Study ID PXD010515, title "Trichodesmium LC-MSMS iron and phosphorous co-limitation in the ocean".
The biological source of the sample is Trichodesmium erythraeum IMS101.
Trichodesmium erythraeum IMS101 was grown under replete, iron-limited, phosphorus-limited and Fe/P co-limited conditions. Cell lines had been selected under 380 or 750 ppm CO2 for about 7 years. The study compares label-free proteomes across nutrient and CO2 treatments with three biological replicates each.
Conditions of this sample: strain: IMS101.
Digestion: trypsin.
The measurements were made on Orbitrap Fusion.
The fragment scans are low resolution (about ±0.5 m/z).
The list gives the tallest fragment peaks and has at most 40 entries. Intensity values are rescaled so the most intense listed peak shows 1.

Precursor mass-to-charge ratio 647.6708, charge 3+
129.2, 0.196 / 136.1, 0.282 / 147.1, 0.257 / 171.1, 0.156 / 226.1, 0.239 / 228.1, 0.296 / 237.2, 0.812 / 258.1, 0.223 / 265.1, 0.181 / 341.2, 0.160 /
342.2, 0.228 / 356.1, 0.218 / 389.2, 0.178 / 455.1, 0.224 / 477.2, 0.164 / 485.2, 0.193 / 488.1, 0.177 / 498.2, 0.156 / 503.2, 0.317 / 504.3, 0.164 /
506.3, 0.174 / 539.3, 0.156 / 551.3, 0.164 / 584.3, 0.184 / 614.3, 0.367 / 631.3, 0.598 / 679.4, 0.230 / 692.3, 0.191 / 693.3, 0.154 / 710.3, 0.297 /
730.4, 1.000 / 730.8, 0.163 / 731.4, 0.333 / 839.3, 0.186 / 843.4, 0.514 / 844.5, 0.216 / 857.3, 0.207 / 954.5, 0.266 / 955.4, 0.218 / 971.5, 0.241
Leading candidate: TYSTQEFLQLVQNLEK (99%)
Chemical formula: C87H137N21O29 | Monoisotopic mass: 1939.9891 Da | Precursor mass error: +0.8 ppm | Explained intensity: 56% | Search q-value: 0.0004 | Protein match: Transcriptional activator, TenA family (Tery_0805, Q117V2) | Protein's organism: Trichodesmium erythraeum | Residues the ladder does not order: T1-Y2, S3-E6, L14-E15
Peak identities:
- y6, 730.4
- a2, 237.2
- y5, 631.3
- y7, 843.4
- y4, 503.2
- b6, 710.3
- imm. Y, 136.1
- y8-NH3, 954.5
- y1, 147.1
- y8, 971.5
- y2-H2O, 258.1
- y7 isotope, 844.5
- b7, 857.3
- b6-H2O, 692.3
- b7-H2O or y14++, 839.3
- b2, 265.1
- y3, 389.2